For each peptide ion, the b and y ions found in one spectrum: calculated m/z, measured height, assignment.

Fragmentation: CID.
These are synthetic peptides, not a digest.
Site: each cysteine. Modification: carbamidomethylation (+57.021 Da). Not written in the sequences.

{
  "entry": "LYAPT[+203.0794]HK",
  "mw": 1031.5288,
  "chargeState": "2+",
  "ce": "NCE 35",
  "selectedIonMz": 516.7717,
  "peaks": [[277.155, 66, "b2"], [284.172, 2, "y2"], [343.179, 1, "y4(2+)"], [348.192, 34, "b3"], [378.698, 25, "y5(2+)"], [460.230, 10, "y6(2+)"], [588.299, 2, "y3"], [685.352, 72, "y4"], [756.389, 100, "y5"], [886.430, 3, "b6"], [919.452, 4, "y6"]]
}

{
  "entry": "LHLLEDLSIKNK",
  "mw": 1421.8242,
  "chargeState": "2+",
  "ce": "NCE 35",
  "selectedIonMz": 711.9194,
  "peaks": [[251.150, 65, "b2"], [261.156, 15, "y2"], [364.234, 63, "b3"], [389.251, 12, "y3"], [409.243, 3, "y7(2+)"], [473.764, 25, "y8(2+)"], [477.318, 14, "b4"], [502.335, 8, "y4"], [530.306, 2, "y9(2+)"], [581.845, 4, "b10(2+)"], [586.848, 10, "y10(2+)"], [589.367, 20, "y5"], [606.361, 19, "b5"], [638.867, 8, "b11(2+)"], [655.377, 56, "y11(2+)"], [702.451, 87, "y6"], [721.388, 18, "b6"], [817.478, 30, "y7"], [834.472, 20, "b7"], [921.504, 13, "b8"], [946.520, 44, "y8"], [1034.588, 18, "b9"], [1059.604, 74, "y9"], [1162.683, 9, "b10"], [1172.688, 100, "y10"], [1276.726, 5, "b11"]]
}

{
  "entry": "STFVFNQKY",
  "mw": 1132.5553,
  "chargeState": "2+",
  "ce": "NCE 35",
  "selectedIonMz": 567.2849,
  "peaks": [[182.081, 15, "y1"], [189.087, 10, "b2"], [310.176, 12, "y2"], [336.155, 22, "b3"], [399.711, 2, "y6(2+)"], [435.224, 44, "b4"], [438.235, 7, "y3"], [473.245, 73, "y7(2+)"], [476.748, 9, "b8(2+)"], [523.769, 4, "y8(2+)"], [552.278, 43, "y4"], [582.292, 16, "b5"], [696.335, 4, "b6"], [699.346, 100, "y5"], [798.414, 48, "y6"], [824.394, 15, "b7"], [945.483, 48, "y7"], [952.489, 44, "b8"]]
}

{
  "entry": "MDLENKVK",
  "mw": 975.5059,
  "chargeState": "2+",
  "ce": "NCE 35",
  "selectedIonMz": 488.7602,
  "peaks": [[147.113, 5, "y1"], [244.663, 1, "y4(2+)"], [246.181, 13, "y2"], [247.075, 54, "b2"], [360.159, 25, "b3"], [366.173, 13, "b6(2+)"], [374.276, 3, "y3"], [423.240, 7, "y7(2+)"], [617.362, 61, "y5"], [730.446, 100, "y6"], [731.339, 48, "b6"], [830.408, 24, "b7"], [845.473, 51, "y7"]]
}

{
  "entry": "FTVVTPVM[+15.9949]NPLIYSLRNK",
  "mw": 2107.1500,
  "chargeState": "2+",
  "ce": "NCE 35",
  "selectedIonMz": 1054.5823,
  "peaks": [[348.192, 3, "b3"], [417.257, 4, "y3"], [447.260, 7, "b4"], [530.341, 12, "y4"], [548.308, 9, "b5"], [552.332, 2, "y9(2+)"], [609.354, 2, "y10(2+)"], [617.373, 20, "y5"], [682.871, 3, "y11(2+)"], [732.406, 2, "y12(2+)"], [744.429, 3, "b7"], [780.436, 87, "y6"], [831.456, 63, "y14(2+)"], [880.990, 29, "y15(2+)"], [891.464, 6, "b8"], [893.520, 17, "y7"], [924.508, 6, "b16(2+)"], [930.524, 21, "y16(2+)"], [981.048, 5, "y17(2+)"], [981.529, 14, "b17(2+)"], [1005.507, 12, "b9"], [1006.604, 9, "y8"], [1102.560, 2, "b10"], [1103.657, 35, "y9"], [1215.644, 3, "b11"], [1217.700, 23, "y10"], [1328.728, 7, "b12"], [1364.735, 11, "y11"], [1463.804, 4, "y12"], [1491.792, 5, "b13"], [1560.857, 100, "y13"], [1578.824, 1, "b14"], [1661.904, 33, "y14"], [1691.908, 1, "b15"], [1760.973, 3, "y15"], [1848.009, 2, "b16"], [1962.052, 2, "b17"]]
}

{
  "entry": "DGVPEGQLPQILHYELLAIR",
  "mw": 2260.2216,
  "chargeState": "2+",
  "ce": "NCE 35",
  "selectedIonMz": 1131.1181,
  "peaks": [[359.240, 1, "y3"], [472.324, 1, "y4"], [585.408, 4, "y5"], [683.299, 2, "b7"], [714.451, 4, "y6"], [733.430, 4, "y12(2+)"], [789.972, 2, "y13(2+)"], [796.384, 6, "b8"], [854.001, 1, "y14(2+)"], [877.514, 10, "y7"], [882.512, 14, "y15(2+)"], [987.520, 5, "b18(2+)"], [995.560, 100, "y17(2+)"], [1014.573, 16, "y8"], [1021.495, 1, "b10"], [1045.094, 3, "y18(2+)"], [1073.605, 41, "y19(2+)"], [1240.741, 4, "y10"], [1247.663, 2, "b12"], [1368.800, 3, "y11"], [1384.722, 4, "b13"], [1465.853, 62, "y12"], [1547.785, 2, "b14"], [1578.937, 9, "y13"], [1676.828, 2, "b15"], [1764.017, 1, "y15"], [1789.912, 1, "b16"], [1902.996, 1, "b17"], [1974.033, 1, "b18"]]
}

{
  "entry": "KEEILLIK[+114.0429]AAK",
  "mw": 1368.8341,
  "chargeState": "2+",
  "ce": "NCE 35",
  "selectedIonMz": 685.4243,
  "peaks": [[218.150, 4, "y2"], [258.145, 20, "b2"], [289.187, 16, "y3"], [322.708, 2, "y5(2+)"], [379.250, 1, "y6(2+)"], [387.187, 18, "b3"], [420.265, 1, "b7(2+)"], [435.792, 3, "y7(2+)"], [500.271, 22, "b4"], [531.325, 83, "y4"], [541.334, 3, "b8(2+)"], [556.856, 6, "y9(2+)"], [576.853, 42, "b9(2+)"], [612.372, 11, "b10(2+)"], [613.356, 48, "b5"], [621.377, 20, "y10(2+)"], [644.409, 86, "y5"], [726.440, 51, "b6"], [757.493, 99, "y6"], [839.524, 65, "b7"], [870.577, 100, "y7"], [983.661, 47, "y8"], [1081.662, 38, "b8"], [1112.704, 72, "y9"], [1152.699, 20, "b9"], [1223.736, 39, "b10"], [1241.746, 80, "y10"]]
}

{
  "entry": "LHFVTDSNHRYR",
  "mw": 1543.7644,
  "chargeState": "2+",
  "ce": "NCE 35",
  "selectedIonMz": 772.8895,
  "peaks": [[251.150, 19, "b2"], [338.182, 5, "y2"], [398.219, 29, "b3"], [400.701, 1, "b7(2+)"], [416.712, 7, "y6(2+)"], [474.226, 1, "y7(2+)"], [494.283, 3, "y3"], [497.287, 13, "b4"], [574.284, 4, "y9(2+)"], [598.335, 4, "b5"], [604.302, 1, "b10(2+)"], [631.342, 5, "y4"], [647.818, 20, "y10(2+)"], [685.834, 4, "b11(2+)"], [713.362, 52, "b6"], [716.347, 11, "y11(2+)"], [745.385, 5, "y5"], [832.417, 100, "y6"], [914.437, 4, "b8"], [947.444, 4, "y7"], [1048.492, 4, "y8"], [1051.496, 4, "b9"], [1147.560, 3, "y9"], [1207.597, 4, "b10"], [1294.629, 3, "y10"], [1370.660, 8, "b11"]]
}

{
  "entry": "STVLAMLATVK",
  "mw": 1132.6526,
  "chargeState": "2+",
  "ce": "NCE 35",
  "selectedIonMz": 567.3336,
  "peaks": [[189.087, 6, "b2"], [246.181, 8, "y2"], [288.155, 20, "b3"], [347.229, 98, "y3"], [401.239, 33, "b4"], [418.266, 72, "y4"], [423.760, 3, "y8(2+)"], [472.277, 34, "b5"], [473.294, 32, "y9(2+)"], [523.818, 10, "y10(2+)"], [531.350, 35, "y5"], [603.317, 17, "b6"], [662.391, 77, "y6"], [716.401, 43, "b7"], [733.428, 100, "y7"], [787.438, 65, "b8"], [846.512, 74, "y8"], [888.486, 16, "b9"], [945.580, 42, "y9"], [987.554, 8, "b10"], [1046.628, 2, "y10"]]
}

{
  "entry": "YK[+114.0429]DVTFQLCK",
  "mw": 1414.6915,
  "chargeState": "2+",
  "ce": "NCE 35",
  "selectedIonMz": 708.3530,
  "peaks": [[307.143, 14, "y2"], [361.179, 2, "b5(2+)"], [398.705, 3, "y6(2+)"], [406.208, 22, "b2"], [420.228, 17, "y3"], [434.714, 1, "b6(2+)"], [448.239, 1, "y7(2+)"], [505.752, 3, "y8(2+)"], [521.235, 18, "b3"], [548.286, 15, "y4"], [555.285, 3, "b8(2+)"], [620.304, 26, "b4"], [626.821, 20, "y9(2+)"], [635.300, 5, "b9(2+)"], [695.354, 27, "y5"], [721.352, 9, "b5"], [796.402, 48, "y6"], [868.420, 14, "b6"], [895.471, 29, "y7"], [996.479, 15, "b7"], [1010.498, 100, "y8"], [1109.563, 23, "b8"], [1269.593, 11, "b9"]]
}

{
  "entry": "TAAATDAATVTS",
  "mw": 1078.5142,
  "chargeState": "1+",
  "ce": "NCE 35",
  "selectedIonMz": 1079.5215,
  "peaks": [[531.241, 4, "b6"], [602.278, 4, "b7"], [673.315, 23, "b8"], [774.363, 31, "b9"], [836.400, 4, "y9"], [873.431, 100, "b10"], [974.479, 58, "b11"]]
}

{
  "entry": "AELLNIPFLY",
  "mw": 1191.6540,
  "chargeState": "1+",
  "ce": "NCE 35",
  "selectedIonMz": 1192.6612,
  "peaks": [[427.255, 2, "b4"], [539.286, 50, "y4"], [541.298, 9, "b5"], [652.370, 7, "y5"], [654.382, 57, "b6"], [751.435, 3, "b7"], [766.413, 5, "y6"], [879.497, 2, "y7"], [898.503, 25, "b8"], [992.582, 5, "y8"], [1011.587, 100, "b9"]]
}